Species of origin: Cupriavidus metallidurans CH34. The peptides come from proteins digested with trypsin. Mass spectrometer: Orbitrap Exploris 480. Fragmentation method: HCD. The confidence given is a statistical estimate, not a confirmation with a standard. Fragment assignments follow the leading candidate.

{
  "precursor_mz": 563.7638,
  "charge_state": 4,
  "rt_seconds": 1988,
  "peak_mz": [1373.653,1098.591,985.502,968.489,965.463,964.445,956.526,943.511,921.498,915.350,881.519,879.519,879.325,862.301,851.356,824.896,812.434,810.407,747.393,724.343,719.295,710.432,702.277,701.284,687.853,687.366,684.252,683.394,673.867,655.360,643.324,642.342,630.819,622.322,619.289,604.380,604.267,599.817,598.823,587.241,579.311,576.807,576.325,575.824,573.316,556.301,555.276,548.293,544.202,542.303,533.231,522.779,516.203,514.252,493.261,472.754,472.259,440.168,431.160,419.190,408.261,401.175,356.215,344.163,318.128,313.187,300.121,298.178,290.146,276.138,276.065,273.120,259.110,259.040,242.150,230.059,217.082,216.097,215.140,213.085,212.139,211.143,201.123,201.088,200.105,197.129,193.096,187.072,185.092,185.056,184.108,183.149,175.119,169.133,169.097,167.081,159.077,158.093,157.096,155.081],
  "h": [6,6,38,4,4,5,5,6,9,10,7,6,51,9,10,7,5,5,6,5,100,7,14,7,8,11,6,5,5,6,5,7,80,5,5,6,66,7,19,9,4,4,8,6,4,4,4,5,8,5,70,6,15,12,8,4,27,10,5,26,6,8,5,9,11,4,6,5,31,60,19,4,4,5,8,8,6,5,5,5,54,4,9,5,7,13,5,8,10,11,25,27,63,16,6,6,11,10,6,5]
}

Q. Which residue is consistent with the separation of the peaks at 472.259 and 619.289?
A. Observed difference: 147.030. Matching residue: methionine (M) with oxidation. Residue mass: 147.035.

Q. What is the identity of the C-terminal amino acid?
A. Residue: arginine (R).

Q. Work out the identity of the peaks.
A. y1 +R at 175.12, y2 +D at 290.15, y3 +E at 419.19, y4 +N at 533.23, y5 +A at 604.27, y6 +D at 719.30, y7 +C[+57.0215] at 879.33, y7^2+ at 440.17, b2 +M[+15.9949]K at 276.14, b4 +PV at 472.26, b5 +M[+15.9949] at 619.29, b6 +K at 747.39, b8 +PV at 943.51, b9^2+ +T at 522.78, b11^2+ +TD at 630.82, b12^2+ +I at 687.37, b14^2+ +C[+57.0215]D at 824.90, y1-NH3 at 158.09, y2-NH3 at 273.12, y3-H2O at 401.18, y4-NH3 at 516.20, y5-NH3 at 587.24, y6-H2O at 701.28, y6-NH3 at 702.28, y7-NH3 at 862.30, y7-H2O^2+ at 431.16, b2-CH4SO at 212.14, b2-NH3 at 259.11, b4-CH4SO at 408.26, b6-CH4SO at 683.39, internal DA-CO at 159.08, internal PV-CO at 169.13, internal DA at 187.07, internal PV at 197.13, internal VT at 201.12, internal TD at 217.08, internal C[+57.0215]D at 276.07, internal PVT at 298.18, internal TTD-H2O at 300.12, internal TTD at 318.13, internal PVM[+15.9949] at 344.16, internal PVTTD at 514.25

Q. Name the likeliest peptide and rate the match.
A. M[+15.9949]KPVM[+15.9949]KPVTTDIC[+57.0215]DANEDR
Confidence in the match: 99%

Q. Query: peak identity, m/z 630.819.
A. The ion b11^2+ accounts for m/z 630.819: the first 11 residues (MKPVMKPVTTD), charge 2+.

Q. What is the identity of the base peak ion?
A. The peak at m/z 719.295 is assigned to y6, which represents the last 6 residues (DANEDR), charge 1+.

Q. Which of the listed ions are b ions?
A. b2, b4, b5, b6, b8, b9, b11, b12 and b14.

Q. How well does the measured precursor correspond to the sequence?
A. Theoretical m/z = 563.7643, thus error = -1.0 ppm.